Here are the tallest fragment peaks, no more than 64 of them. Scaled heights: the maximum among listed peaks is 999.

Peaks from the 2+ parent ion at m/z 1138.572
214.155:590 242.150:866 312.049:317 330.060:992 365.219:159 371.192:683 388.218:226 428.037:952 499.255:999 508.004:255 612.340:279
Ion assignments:
y3: 365.22
b2: 242.15
b3: 371.19
b4: 499.26
b5: 612.34
a2: 214.16
Leading candidate: [+57.0215]-LAEQIWEEGSDEVLALAFAK (confidence 0.40)
Measured neutral mass: 2275.129 Da

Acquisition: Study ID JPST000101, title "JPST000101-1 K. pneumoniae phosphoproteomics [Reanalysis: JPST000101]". The material is from Klebsiella pneumoniae. Sample details: extract: phosphopeptide enrichment. Digestion enzyme: trypsin. MS/MS acquired on TripleTOF 5600.